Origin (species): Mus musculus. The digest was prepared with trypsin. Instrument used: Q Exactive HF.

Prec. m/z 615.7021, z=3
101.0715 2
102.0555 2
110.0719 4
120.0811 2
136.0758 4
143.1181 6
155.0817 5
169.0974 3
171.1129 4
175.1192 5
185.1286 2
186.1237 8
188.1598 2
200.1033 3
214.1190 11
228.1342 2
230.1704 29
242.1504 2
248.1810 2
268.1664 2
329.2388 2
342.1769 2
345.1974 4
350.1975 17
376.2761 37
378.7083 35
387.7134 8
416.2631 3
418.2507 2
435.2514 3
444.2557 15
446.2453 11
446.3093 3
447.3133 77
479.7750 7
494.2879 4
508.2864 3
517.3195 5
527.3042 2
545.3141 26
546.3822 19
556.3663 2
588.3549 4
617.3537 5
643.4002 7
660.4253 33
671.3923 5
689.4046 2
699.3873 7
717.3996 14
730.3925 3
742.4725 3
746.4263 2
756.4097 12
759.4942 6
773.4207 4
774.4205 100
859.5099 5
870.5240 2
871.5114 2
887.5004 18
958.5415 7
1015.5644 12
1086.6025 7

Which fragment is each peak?
143.1181 is int(VA-CO) | 171.1129 is int(VA) | 185.1286 is int(LA) | 186.1237 is int(VN-CO) | 200.1033 is int(AGA) | 214.1190 is int(VN) | 228.1342 is int(GAV) | 230.1704 is cleaved tag | 242.1504 is int(GLA) | 342.1769 is int(GAVN) | 345.1974 is b1 | 376.2761 is y1 | 418.2507 is a2 | 446.2453 is b2 | 447.3133 is y2 | 517.3195 is a3 | 527.3042 is b3-H2O | 545.3141 is b3 | 546.3822 is y3 | 643.4002 is y4-NH3 | 660.4253 is y4 | 689.4046 is a5 | 699.3873 is b5-H2O | 717.3996 is b5 | 742.4725 is y5-NH3 | 746.4263 is a6 | 756.4097 is b6-H2O | 759.4942 is y5 | 774.4205 is b6 | 859.5099 is a7 | 870.5240 is y7-NH3 | 887.5004 is b7 | 958.5415 is b8 | 1015.5644 is b9 | 1086.6025 is b10

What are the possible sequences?
(+229.16)-DTVATGLAGAVNVAK(+229.16)
Certainty: near certain

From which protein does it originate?
Perilipin-4 (Plin4, O88492), residues 198 to 212.

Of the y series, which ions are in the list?
y1, y2, y3, y4 and y5.

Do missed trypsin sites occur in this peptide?
The peptide contains none.

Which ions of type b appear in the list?
b1, b2, b3, b5, b6, b7, b8, b9 and b10.